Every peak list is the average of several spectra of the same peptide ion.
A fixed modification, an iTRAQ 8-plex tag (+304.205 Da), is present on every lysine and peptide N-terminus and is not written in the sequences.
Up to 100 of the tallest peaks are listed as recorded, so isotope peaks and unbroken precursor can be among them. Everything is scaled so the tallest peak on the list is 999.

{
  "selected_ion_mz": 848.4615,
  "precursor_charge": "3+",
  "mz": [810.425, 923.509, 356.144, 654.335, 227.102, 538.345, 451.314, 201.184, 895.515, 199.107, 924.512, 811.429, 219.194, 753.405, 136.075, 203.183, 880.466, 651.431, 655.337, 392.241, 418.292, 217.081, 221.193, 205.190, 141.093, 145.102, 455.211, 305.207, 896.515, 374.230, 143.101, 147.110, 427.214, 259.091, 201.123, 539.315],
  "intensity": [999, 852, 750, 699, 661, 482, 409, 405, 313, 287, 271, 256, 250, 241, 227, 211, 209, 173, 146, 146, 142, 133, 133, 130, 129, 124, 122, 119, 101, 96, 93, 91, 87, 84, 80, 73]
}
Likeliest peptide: SFDVGLPEEVSEADLISK
Probability correct: 99%
Runners-up: none
Molecular formula: C99[13C]14H183N25[15N]2O38
Monoisotopic mass: 2542.3628 Da
Organism: Arabidopsis thaliana
Explained peaks:
451.314: y1
538.345: y2
651.431: y3
392.241: b1
539.315: b2
654.335: b3
753.405: b4
810.425: b5
923.509: b6
895.515: a6
199.107: internal PE-CO
201.123: internal IS
217.081: internal SE
227.102: internal PE
259.091: internal EE
356.144: internal PEE
455.211: internal PEEV
305.207: intact tag
655.337: b3 13C
811.429: b5 13C
896.515: a6 13C
924.512: b6 13C

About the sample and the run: Sample: Arabidopsis thaliana. The technique used to fragment the peptides was HCD.